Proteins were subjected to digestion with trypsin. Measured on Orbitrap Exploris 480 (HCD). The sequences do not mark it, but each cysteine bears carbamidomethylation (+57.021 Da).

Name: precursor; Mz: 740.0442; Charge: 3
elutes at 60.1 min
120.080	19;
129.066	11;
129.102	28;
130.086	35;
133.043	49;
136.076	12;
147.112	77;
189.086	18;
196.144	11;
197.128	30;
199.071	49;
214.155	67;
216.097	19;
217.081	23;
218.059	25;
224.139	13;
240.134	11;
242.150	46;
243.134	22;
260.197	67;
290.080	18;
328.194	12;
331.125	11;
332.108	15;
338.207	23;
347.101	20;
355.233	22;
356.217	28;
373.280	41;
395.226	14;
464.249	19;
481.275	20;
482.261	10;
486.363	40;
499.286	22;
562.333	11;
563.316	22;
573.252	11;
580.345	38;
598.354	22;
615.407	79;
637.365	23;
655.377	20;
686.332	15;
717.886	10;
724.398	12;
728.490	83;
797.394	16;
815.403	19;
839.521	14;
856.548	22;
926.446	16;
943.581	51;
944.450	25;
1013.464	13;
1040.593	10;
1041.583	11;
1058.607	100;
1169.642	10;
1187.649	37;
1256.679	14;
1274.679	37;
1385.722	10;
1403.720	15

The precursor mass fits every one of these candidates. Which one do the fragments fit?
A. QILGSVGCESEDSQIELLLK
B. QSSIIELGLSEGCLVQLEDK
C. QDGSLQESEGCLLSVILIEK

It's A: QILGSVGCESEDSQIELLLK. Tally of matched b and y ions: 19 for A, 2 for B and 2 for C.

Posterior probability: 0.99
Peaks accounted for: 1058.607 [y9], 728.490 [y6], 615.407 [y5], 147.112 [y1], 214.155 [a2], 260.197 [y2], 943.581 [y8], 133.043 [imm(C(cam))], 199.071 [internal ES-H2O], 242.150 [b2], 373.280 [y3], 486.363 [y4], 580.345 [b6-H2O], 1274.679 [y11], 1187.649 [y10], 130.086 [y1-NH3], 356.217 [internal IEL], 129.102 [y1-H2O], 944.450 [b9], 218.059 [internal GC], 217.081 [internal ES], 637.365 [b7-H2O], 338.207 [b3-NH3], 243.134 [internal IE], 598.354 [b6], 856.548 [y7], 499.286 [b5], 355.233 [b3], 481.275 [b5-H2O], 655.377 [b7], 347.101 [internal GCE], 216.097 [internal SQ], 815.403 [b8], 290.080 [internal CE], 189.086 [internal ES-CO], 926.446 [b9-H2O], 797.394 [b8-H2O], 332.108 [internal SED], 1403.720 [y12], 839.521 [y7-NH3], 395.226 [b4-NH3], 1256.679 [y11-H2O], 1013.464 [b10-H2O], 224.139 [b2-H2O], 1041.583 [y9-NH3], 331.125 [internal DSQ], 1385.722 [y12-H2O], 1169.642 [y10-H2O], 1040.593 [y9-H2O], 482.261 [b5-NH3]